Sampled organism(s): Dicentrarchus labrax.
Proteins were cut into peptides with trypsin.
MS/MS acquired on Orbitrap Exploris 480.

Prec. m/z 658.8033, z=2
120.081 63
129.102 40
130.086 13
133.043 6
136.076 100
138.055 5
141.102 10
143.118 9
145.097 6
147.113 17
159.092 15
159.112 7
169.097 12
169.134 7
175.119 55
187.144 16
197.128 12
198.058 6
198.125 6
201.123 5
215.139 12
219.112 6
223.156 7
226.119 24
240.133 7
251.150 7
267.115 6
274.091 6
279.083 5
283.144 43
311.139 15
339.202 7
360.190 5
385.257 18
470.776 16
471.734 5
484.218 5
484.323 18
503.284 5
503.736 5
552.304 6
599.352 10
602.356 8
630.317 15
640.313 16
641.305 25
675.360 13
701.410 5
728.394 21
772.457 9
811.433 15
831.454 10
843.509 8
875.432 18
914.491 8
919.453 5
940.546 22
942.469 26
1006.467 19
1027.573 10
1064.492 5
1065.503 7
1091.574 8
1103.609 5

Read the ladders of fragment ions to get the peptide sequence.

In neutral form, the 2+ precursor at m/z 658.8033 has a mass of 1315.592 Da.

y series read C-terminus first; origin at water plus a proton (19.018):
y1 175.119: +156.101 = R
y3 385.257: +210.138 = possibly L/I + P
y4 484.323: +99.066 = V
y5 599.352: +115.029 = D
y6 728.394: +129.042 = E
y7 875.432: +147.038 = M(+15.99)
y8 1006.467: +131.035 = M
Taking the last y ion from MH+ leaves 310.13 = possibly F + Y

Result: <gap 310.13>MM(+15.99)EDV<gap 210.138>R, incomplete where a mass is shown.

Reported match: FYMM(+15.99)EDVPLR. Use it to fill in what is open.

FY accounts for the 310.13 gap (calc. 310.132).
PL accounts for the 210.138 gap (calc. 210.137).
Its calculated mass is 1315.594 Da, and the precursor gives 1315.592.

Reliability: confident
Marked peaks:
175.119,y1 +R
385.257,y3 +PL
484.323,y4 +V
599.352,y5 +D
728.394,y6 +E
875.432,y7 +M(+15.99)
1006.467,y8 +M
503.736,y8++
311.139,b2 +FY
811.433,y7-CH4SO
942.469,y8-CH4SO
283.144,a2
169.134,int VP-CO
197.128,int VP
279.083,int MM(+15.99)
120.081,F immonium
136.076,Y immonium
Probably mixed in: LTYPAAVVLNEK, charge 2, m/z 659.37; its peaks: y1 147.113, b2 215.139, y4 503.284, y7 772.457, y9 940.546, y10 1103.609